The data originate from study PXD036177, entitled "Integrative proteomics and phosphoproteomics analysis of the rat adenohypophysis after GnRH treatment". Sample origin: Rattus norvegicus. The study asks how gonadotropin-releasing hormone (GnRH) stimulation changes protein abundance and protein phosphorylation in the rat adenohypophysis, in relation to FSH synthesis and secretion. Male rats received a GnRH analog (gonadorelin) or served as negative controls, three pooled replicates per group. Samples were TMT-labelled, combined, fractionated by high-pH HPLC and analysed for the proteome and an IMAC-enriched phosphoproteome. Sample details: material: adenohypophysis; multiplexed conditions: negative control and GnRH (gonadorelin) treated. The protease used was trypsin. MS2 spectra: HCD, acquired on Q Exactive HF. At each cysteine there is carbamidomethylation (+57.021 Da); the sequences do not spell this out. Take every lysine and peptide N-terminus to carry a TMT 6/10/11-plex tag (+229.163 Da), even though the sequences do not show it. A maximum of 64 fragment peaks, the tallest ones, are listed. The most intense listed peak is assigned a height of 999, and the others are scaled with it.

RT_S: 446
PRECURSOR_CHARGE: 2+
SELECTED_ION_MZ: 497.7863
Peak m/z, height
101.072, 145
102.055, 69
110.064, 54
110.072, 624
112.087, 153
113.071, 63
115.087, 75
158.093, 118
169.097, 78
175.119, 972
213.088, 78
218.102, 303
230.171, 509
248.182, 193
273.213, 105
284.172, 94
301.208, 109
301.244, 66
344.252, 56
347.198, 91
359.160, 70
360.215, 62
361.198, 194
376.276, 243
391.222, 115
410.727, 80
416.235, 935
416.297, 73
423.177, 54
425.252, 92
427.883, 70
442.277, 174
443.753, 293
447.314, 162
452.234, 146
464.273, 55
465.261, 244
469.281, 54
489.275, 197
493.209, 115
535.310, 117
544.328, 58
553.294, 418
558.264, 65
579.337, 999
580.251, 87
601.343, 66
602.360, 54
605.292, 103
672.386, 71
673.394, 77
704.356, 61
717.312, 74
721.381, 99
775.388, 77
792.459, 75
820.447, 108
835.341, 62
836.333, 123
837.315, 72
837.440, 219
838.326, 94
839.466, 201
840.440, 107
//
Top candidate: ADHPAVR
Reliability: 95%
PTMs: only the fixed ones
Matched intensity: 56%
Backbone bonds with an ion: 5 of 6
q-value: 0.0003
Species: Rattus norvegicus
Peak labels:
y1 +R 175.119
y4 +PAV 442.277
y5 +H 579.337
b1 +A 301.208
b2 +D 416.235
b3 +H 553.294
b5 +PA 721.381
b5^2 361.198
b6 +V 820.447
b6^2 410.727
y1-17 158.093
y4-17 425.252
a1 273.213
a6 792.459
precursor-17^2 489.275
PA internal 169.097
imm(H) 110.072
imm(R-17) 112.087
intact tag 230.171